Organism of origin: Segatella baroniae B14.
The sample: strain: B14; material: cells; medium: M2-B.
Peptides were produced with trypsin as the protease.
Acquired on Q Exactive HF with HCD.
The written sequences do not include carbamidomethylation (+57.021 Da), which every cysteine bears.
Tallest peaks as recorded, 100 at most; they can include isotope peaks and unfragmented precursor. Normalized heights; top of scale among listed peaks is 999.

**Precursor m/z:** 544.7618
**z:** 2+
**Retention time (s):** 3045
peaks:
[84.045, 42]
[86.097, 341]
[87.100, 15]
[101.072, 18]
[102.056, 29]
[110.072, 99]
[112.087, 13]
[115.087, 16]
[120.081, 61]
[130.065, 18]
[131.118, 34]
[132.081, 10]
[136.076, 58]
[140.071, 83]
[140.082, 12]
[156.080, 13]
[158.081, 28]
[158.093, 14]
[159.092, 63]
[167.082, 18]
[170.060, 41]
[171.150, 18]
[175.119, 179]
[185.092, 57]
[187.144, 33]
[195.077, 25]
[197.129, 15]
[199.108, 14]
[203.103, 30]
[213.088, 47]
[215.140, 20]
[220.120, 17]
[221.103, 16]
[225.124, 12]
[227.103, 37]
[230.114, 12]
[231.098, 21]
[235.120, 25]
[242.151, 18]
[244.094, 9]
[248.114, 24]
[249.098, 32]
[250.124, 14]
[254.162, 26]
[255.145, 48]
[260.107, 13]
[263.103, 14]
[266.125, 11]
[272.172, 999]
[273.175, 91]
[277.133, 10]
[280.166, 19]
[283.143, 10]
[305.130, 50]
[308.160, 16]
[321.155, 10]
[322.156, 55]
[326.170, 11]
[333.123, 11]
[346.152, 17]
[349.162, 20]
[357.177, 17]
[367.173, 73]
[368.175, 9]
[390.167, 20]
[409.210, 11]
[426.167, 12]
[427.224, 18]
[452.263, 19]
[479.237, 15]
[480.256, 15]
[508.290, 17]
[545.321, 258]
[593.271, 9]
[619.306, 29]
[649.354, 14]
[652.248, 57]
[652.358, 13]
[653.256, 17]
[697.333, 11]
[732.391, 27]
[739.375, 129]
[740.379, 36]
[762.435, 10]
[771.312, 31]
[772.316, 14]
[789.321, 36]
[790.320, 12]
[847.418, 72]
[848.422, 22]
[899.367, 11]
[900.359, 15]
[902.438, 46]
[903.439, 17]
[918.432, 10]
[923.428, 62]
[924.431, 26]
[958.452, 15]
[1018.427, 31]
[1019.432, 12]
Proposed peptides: {"WYSGSGIYR": "secure, 99%"}
Mods: none
Precursor mass error: +0.3 ppm
Matched intensity: 23%
Cleavages seen: 4 of 8
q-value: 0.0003
Source protein: Glycosyl hydrolase, family 2 (PBR_0787, D8E0G2)
Position in protein: 149-157
Organism: Segatella baroniae
Measured neutral mass: 1087.509 Da
Stretches of unproven order: S3-S5, G6-Y8
Fragment assignments: 86.097 immonium L/I | 87.100 immonium L/I iso1 | 112.087 immonium R-17 | 136.076 immonium Y | 158.093 y(1)-17 | 159.092 immonium W | 175.119 y(1) | 321.155 y(2)-17 | 322.156 a(2) | 508.290 y(4) | 739.375 y(7) | 740.379 y(7) iso1 | 902.438 y(8) | 903.439 y(8) iso1
Another precursor seems to contribute: LQDLSELDR, charge 2, m/z 544.78; its peaks: 242.151 b(2) | 357.177 b(3) | 619.306 y(5) | 732.391 y(6) | 847.418 y(7)